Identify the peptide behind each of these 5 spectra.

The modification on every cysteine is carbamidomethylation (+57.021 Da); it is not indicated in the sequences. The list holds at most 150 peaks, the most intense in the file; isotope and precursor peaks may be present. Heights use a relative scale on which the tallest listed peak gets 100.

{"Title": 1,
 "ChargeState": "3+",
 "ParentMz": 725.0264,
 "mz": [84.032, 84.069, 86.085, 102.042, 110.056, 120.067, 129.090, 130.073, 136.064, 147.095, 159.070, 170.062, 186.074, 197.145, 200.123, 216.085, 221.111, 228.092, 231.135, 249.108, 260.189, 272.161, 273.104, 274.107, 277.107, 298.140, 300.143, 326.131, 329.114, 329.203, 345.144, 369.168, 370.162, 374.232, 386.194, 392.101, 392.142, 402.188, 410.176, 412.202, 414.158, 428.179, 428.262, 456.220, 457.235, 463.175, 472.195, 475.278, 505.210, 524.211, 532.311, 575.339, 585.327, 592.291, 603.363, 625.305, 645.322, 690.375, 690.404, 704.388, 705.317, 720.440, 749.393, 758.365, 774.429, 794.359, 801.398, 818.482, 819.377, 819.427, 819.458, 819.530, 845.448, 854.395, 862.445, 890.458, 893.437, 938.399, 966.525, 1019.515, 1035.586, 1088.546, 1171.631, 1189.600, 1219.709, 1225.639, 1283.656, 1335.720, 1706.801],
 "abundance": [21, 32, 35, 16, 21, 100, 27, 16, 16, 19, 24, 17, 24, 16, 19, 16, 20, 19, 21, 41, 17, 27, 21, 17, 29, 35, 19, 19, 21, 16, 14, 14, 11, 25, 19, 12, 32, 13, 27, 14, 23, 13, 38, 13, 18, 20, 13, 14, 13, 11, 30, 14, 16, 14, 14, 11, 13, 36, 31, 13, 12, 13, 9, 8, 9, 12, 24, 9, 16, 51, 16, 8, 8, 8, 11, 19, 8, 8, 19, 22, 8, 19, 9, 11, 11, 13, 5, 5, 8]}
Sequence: KWIFEDAESTFESAGTNIK
Confidence in the match: near certain
Explained peaks: y8 = 819.427, b3 = 428.262, y7 = 690.375, y5 = 532.311, y3 = 374.232, b6-H2O = 801.398, b7 = 890.458, y6-H2O = 585.327, y4 = 475.278, b4 = 575.339, b5 = 704.388, a7 = 862.445

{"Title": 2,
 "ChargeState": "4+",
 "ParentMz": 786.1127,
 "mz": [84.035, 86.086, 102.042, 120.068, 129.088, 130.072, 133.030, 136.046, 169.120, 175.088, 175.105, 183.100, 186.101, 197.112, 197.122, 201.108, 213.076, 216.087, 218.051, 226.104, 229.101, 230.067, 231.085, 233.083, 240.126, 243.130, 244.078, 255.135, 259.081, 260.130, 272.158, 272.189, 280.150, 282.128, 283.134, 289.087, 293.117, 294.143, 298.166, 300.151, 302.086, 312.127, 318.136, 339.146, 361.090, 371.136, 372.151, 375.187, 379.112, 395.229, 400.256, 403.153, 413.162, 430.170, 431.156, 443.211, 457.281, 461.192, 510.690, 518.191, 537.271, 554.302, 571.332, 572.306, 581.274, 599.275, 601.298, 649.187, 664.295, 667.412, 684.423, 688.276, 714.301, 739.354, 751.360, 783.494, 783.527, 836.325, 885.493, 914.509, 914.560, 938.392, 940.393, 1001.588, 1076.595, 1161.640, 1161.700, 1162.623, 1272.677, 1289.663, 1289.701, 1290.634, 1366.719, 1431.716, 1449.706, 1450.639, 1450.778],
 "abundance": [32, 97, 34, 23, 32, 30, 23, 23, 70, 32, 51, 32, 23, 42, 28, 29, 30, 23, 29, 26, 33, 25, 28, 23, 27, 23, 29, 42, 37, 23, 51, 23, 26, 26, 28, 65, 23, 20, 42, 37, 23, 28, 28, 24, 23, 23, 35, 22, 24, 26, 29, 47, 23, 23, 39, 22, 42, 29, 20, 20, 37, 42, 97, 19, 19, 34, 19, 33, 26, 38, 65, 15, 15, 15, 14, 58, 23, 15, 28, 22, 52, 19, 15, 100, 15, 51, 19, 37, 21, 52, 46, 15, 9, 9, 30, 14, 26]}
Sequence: TTPVTWDM(ox)NCLEEVCGACSMVINGKPR
Confidence in the match: very likely
Explained peaks: y5 = 571.332, y6 = 684.423, y7 = 783.494, y12 = 1289.663, a2 = 175.105, a3 = 272.158, y4 = 457.281, y5-NH3 = 554.302, b3 = 300.151, y13 = 1449.706, y8 = 914.509

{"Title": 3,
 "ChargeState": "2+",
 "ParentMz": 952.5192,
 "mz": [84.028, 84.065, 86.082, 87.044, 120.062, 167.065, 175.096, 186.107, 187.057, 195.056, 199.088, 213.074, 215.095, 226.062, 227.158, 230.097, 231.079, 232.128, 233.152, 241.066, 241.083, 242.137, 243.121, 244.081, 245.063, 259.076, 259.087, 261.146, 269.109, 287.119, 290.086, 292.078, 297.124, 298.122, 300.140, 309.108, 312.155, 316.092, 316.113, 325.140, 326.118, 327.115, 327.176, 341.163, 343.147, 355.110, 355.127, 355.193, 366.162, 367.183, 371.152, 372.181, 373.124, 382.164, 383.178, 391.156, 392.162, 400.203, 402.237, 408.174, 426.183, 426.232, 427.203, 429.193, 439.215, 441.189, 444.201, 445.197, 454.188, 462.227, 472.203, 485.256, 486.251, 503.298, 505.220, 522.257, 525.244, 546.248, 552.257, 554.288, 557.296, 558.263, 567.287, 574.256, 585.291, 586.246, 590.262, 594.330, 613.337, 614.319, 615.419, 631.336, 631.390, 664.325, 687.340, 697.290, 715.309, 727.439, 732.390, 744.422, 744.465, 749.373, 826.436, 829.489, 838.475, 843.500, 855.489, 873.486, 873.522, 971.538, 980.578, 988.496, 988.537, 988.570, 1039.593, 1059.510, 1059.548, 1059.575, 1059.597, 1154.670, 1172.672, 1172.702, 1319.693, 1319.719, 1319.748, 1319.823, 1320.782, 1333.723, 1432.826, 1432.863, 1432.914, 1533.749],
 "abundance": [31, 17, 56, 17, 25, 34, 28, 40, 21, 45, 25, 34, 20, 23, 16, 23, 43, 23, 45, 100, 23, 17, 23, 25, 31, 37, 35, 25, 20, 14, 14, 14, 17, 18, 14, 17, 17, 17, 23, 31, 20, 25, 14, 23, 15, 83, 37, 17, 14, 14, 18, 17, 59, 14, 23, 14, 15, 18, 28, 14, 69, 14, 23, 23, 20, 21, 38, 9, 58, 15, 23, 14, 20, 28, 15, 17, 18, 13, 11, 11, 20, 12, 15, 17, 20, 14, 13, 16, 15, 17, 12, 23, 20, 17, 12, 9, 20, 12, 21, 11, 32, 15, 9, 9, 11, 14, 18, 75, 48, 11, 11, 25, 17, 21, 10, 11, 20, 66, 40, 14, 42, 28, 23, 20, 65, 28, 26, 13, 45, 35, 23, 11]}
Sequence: EENVLFIADEIQTGLGR
Confidence in the match: very likely
Explained peaks: y8 = 873.486, b4-H2O = 454.188, b3-H2O = 355.127, b2 = 259.087, y5 = 503.298, y9 = 988.496, b4 = 472.203, b2-H2O = 241.083, y12 = 1319.693, y9-NH3²⁺ = 486.251, a5 = 557.296, b5 = 585.291, y10 = 1059.548, y6-NH3 = 614.319, b5-H2O = 567.287, y6-H2O = 613.337

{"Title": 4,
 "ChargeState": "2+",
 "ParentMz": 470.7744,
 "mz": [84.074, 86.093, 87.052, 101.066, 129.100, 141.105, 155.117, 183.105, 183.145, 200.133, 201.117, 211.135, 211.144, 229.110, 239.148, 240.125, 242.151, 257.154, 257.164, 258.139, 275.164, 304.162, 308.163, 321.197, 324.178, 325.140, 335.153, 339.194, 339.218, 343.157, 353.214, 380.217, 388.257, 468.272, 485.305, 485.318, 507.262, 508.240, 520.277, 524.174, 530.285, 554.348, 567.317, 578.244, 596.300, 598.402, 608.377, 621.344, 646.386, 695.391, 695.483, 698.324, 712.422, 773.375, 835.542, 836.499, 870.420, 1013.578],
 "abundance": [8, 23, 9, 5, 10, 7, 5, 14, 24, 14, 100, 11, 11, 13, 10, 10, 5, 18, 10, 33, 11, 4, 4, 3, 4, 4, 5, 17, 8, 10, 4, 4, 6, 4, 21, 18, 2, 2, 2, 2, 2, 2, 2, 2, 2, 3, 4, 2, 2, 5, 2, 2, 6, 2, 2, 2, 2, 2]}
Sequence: DLNIPIQK
Confidence in the match: very likely
Explained peaks: y2-NH3 = 258.139, imm(L/I) = 86.093, y4 = 485.305, y2 = 275.164, y1-H2O = 129.100, b3 = 343.157, y3 = 388.257, y6 = 712.422, y6-NH3 = 695.391, y4-NH3 = 468.272, y5 = 598.402

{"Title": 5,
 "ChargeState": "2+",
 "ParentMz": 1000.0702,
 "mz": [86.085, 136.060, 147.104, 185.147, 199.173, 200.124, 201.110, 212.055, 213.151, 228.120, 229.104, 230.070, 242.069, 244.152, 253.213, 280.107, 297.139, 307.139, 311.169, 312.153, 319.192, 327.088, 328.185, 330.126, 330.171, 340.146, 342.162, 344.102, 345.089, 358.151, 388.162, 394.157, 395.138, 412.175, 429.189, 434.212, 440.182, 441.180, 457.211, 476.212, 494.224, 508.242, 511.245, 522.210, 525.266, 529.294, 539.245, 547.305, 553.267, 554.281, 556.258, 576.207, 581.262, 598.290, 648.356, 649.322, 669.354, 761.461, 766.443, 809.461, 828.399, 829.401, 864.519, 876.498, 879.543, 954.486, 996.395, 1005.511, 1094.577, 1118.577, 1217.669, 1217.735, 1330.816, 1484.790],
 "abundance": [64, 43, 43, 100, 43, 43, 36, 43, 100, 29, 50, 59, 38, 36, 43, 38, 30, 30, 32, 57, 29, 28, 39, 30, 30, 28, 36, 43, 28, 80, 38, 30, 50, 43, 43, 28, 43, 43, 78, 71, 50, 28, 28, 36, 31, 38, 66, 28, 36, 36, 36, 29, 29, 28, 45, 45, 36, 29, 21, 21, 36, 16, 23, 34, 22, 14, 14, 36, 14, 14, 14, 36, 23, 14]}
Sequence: VIDNNIIVLEDLTLDTAK
Confidence in the match: very likely
Explained peaks: b5-NH3 = 539.245, y6 = 648.356, b3 = 328.185, y5-H2O = 529.294, b6 = 669.354, y9 = 1005.511, y3 = 319.192, y5 = 547.305, y10 = 1118.577, y11 = 1217.669

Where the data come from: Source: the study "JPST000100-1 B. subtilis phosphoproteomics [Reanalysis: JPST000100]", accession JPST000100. The sample originates from Bacillus subtilis. Enzyme: trypsin. Run on TripleTOF 5600.